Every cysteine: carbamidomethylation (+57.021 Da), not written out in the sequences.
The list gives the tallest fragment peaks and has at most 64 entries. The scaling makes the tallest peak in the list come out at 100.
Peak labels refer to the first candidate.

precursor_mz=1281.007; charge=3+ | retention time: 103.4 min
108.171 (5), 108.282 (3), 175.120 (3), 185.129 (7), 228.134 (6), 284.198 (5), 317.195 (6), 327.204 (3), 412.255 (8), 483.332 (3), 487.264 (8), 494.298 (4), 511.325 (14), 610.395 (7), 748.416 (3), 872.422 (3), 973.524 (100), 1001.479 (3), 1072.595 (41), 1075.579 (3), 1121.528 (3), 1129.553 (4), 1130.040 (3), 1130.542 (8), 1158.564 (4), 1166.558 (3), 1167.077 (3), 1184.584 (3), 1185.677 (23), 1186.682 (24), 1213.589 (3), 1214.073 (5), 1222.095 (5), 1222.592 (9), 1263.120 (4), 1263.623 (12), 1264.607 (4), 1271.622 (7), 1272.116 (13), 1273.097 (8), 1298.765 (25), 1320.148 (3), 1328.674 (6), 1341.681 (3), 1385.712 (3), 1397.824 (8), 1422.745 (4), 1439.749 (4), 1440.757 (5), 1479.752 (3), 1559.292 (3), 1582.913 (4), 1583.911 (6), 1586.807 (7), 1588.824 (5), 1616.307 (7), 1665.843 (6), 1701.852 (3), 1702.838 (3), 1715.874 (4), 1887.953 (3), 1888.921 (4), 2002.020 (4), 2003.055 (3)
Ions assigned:
- 175.120: y1 +R
- 317.195: y3 +AA
- 748.416: y7
- 973.524: y9 +PQ
- 487.264: y9²⁺
- 1072.595: y10 +V
- 1185.677: y11 +I
- 1298.765: y12 +L
- 1397.824: y13 +V
- 1582.913: y15 +GQ
- 1559.292: y28²⁺
- 1616.307: y29²⁺ +N
- 1665.843: y30²⁺ +V
- 185.129: b2 +AL
- 284.198: b3 +V
- 412.255: b4 +Q
- 511.325: b5 +V
- 610.395: b6 +V
- 1184.584: b11
- 1439.749: b13 +RV
- 1586.807: b14 +F
- 1701.852: b15 +D
- 1130.040: b20²⁺
- 1158.564: b21²⁺ +G
- 1222.592: b22²⁺ +Q
- 1272.116: b23²⁺ +V
- 1328.674: b24²⁺ +L
- 494.298: b5-NH3
- 1166.558: b11-H2O
- 1121.528: b20-NH3²⁺
- 1213.589: b22-H2O²⁺
- 1214.073: b22-NH3²⁺
- 1263.120: b23-H2O²⁺
- 1263.623: b23-NH3²⁺
- 1320.148: b24-NH3²⁺
- 483.332: a5
- 228.134: internal-VQ
- 327.204: internal-VQV
- 1130.542: b20²⁺ M+1
- 1186.682: y11 M+1
- 1440.757: b13 M+1
- 1583.911: y15 M+1
Peptide matches: {"ALVQVVNCNGERVFDGELQ[Deamidated]EGQVLIVPQNFAVAAR": "very weak", "ALVQVVNCN[Deamidated]GERVFDGELQEGQVLIVPQNFAVAAR": "very weak", "ALVQVVNCNGERVFDGELQEGQ[Deamidated]VLIVPQNFAVAAR": "very weak"}
The fragments leave the site open.
Measured neutral mass: 3839.999 Da

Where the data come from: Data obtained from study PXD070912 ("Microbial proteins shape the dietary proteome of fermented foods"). Experimental condition: material: tempeh; extract: SDS lysate, S-Trap tryptic peptides. The peptides result from digestion with trypsin. Mass spectrometer: Orbitrap Exploris 480. Fragmentation method: HCD.